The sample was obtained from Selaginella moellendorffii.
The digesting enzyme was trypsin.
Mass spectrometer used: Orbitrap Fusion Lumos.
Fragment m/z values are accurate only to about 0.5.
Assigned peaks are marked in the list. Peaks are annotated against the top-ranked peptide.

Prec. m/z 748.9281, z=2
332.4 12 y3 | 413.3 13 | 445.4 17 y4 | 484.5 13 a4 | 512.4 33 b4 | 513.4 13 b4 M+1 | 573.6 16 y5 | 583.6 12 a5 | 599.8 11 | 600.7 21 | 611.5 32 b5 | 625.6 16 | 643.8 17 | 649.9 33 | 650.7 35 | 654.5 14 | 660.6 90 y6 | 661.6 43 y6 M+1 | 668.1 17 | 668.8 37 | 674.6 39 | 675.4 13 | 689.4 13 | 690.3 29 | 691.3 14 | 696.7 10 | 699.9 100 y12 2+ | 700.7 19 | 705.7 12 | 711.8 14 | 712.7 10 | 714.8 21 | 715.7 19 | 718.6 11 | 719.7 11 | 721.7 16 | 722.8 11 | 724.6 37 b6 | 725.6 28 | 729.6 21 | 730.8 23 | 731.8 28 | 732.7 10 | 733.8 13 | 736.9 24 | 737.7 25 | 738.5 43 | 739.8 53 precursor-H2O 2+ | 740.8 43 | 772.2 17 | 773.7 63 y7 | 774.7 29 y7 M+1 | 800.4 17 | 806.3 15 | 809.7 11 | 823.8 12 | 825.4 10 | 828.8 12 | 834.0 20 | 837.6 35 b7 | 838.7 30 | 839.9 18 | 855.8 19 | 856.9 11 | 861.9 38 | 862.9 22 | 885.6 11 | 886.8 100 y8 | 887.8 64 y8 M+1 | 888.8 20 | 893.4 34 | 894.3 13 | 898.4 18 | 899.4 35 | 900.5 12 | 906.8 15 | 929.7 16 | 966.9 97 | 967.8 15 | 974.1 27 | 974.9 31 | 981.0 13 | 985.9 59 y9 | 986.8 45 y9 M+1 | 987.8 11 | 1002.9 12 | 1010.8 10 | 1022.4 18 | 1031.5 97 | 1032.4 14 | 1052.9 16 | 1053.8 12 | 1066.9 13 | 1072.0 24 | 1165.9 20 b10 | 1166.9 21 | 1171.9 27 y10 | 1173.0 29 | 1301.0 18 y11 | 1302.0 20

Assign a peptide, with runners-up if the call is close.
VPEWVLLSQIGQK, probability 0.99

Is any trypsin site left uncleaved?
Missed cleavages: none.